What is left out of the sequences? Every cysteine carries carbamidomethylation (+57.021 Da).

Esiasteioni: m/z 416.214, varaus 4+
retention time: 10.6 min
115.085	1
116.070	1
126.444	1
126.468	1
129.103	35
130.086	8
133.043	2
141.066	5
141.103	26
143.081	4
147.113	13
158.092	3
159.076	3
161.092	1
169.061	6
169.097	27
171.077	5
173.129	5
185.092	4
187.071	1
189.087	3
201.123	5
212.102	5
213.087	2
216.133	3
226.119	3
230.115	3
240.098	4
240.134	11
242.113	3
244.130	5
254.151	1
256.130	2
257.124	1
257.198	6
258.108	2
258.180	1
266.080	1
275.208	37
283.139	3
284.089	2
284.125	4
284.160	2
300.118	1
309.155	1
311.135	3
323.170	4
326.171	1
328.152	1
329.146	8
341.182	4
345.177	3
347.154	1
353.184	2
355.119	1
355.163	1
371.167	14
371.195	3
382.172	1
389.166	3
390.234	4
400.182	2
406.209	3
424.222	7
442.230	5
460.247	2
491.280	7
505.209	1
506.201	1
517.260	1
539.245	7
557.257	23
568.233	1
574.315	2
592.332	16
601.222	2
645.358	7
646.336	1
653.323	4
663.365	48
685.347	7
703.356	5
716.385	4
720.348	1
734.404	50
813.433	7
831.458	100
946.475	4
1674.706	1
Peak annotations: 147.113 y1 +K; 275.208 y2 +K; 390.234 y3 +D; 491.280 y4 +T; 592.332 y5 +T; 663.365 y6 +A; 734.404 y7 +A; 831.458 y8 +P; 946.475 y9 +D; 201.123 b2 +LS; 129.103 y1-H2O; 130.086 y1-NH3; 257.198 y2-H2O; 258.180 y2-NH3; 574.315 y5-H2O; 645.358 y6-H2O; 646.336 y6-NH3; 716.385 y7-H2O; 284.160 b3-H2O; 371.195 b4-H2O; 442.230 b5-H2O; 173.129 a2; 115.085 int. AA-CO; 141.066 int. SA-H2O; 141.103 int. PA-CO; 143.081 int. AA; 159.076 int. SA; 161.092 int. ST-CO; 169.097 int. PA; 171.077 int. ST-H2O; 185.092 int. DP-CO; 187.071 int. AD; 189.087 int. ST; 212.102 int. SAA-H2O; 213.087 int. DP; 216.133 int. DK-CO; 230.115 int. SAA; 240.134 int. PAA; 244.130 int. DK; 257.124 int. AAN; 284.125 int. ADP; 341.182 int. PAAT; 345.177 int. TDK; 347.154 int. STSA; 355.163 int. ADPA; 389.166 int. ATTD; 557.257 int. PAATTD
Possible peptides:
1. LSTSAANADPAATTDKK (confident)
PTMs: none | Molecular formula: C68H116N20O28 | Calculated monoisotopic mass: 1660.8268 Da | Cleavages seen: 10 of 16 | Protein: Uncharacterized protein (SMACR_01839, A0A8S9A0M4) | Position in protein: 61-77 | Precursor neutral mass: 1660.827 Da

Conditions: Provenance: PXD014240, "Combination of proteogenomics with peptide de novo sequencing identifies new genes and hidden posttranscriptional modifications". Organism of origin: Sordaria macrospora. Experimental condition: strain: R19027 (wild type); genotype: wild type; genome: PRJNA391581; material: mycelium; time: 7 days; medium: BMM liquid medium; method: trypsin digestion, pH 8. The proteins underwent trypsin digestion.